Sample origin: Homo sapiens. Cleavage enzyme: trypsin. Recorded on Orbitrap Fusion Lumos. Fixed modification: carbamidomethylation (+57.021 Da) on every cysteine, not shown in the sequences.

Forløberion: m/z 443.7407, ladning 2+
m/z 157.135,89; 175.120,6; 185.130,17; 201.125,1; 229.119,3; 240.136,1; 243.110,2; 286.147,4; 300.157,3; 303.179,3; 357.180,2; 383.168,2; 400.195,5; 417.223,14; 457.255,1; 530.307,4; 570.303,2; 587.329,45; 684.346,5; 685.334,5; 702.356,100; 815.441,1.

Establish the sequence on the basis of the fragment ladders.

The precursor ion at m/z 443.7407 carries charge 2+, so its neutral mass is 885.467 Da.

We read the y series from the C-terminus, starting from water plus a proton (19.018):
y1 175.120: +156.102 = R
y2 303.179: +128.059 = Q
y3 417.223: +114.044 = N
y4 530.307: +113.084 = L/I
y5 587.329: +57.022 = G
y6 702.356: +115.027 = D
y7 815.441: +113.085 = L/I
Gap between the last y ion and the whole peptide (MH+): 71.03 = A

From a start of one proton (1.007), the b ions read from the N-terminal end:
b2 185.130: +184.123 = possibly A + L/I (order not shown)
b3 300.157: +115.027 = D
b4 357.180: +57.023 = G

The match is AIDGINQR (calculated mass 885.467 Da). These steps cannot tell L from I.

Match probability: 99%
Ion assignments:
* 157.135 = a2
* 175.120 = y1
* 185.130 = b2
* 201.125 = internal ID-CO
* 229.119 = internal ID
* 243.110 = internal NQ
* 300.157 = b3
* 303.179 = y2
* 357.180 = b4
* 400.195 = y3-NH3
* 417.223 = y3
* 530.307 = y4
* 570.303 = y5-NH3
* 587.329 = y5
* 684.346 = y6-H2O
* 685.334 = y6-NH3
* 702.356 = y6
* 815.441 = y7